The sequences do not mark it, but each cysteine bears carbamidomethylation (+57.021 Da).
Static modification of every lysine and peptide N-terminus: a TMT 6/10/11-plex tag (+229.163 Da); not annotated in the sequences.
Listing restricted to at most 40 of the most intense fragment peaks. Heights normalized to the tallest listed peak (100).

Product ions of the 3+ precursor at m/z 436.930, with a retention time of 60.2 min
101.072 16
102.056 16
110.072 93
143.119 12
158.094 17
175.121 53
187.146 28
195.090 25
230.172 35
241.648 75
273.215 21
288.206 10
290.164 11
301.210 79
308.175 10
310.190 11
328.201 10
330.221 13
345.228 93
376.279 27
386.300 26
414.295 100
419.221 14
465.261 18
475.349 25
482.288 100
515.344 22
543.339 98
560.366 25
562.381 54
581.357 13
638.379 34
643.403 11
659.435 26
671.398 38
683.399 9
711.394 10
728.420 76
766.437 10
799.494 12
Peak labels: 482.288 = y4, 414.295 = b2, 543.339 = b3, 110.072 = Imm-H, 345.228 = y3, 301.210 = b1, 728.420 = b5, 241.648 = y4++, 175.121 = y1, 671.398 = b4, 230.172 = cleaved tag, 638.379 = y6, 386.300 = a2, 195.090 = internal HG, 515.344 = a3, 273.215 = a1, 465.261 = y4-NH3, 158.094 = y1-NH3, 102.056 = Imm-E, 101.072 = Imm-Q, 581.357 = y5, 643.403 = a4, 711.394 = b5-NH3, 308.175 = internal HGL, 766.437 = y7, 288.206 = y2, 328.201 = y3-NH3
Rank 1: AIEQGVHGLR 0.99
Mods: only the fixed ones | Elemental formula: C54[13C]4H98N17[15N]O16 | Intensity explained: 81% | Backbone bonds with an ion: 9 of 9 | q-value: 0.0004 | Species: Desulfitobacterium hafniense | Peptide ends: one end was not made by the enzyme | Residues whose order the peaks leave open: none

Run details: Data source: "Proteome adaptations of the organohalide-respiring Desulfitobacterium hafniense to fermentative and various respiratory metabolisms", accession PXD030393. The sample under study is from Desulfitobacterium hafniense DCB-2. Sample conditions: strain: DCB-2; material: cells; extract: OFF-Gel peptide fraction; fraction: 10. The digestion used trypsin. How were the spectra acquired? On Orbitrap Fusion Lumos, using HCD.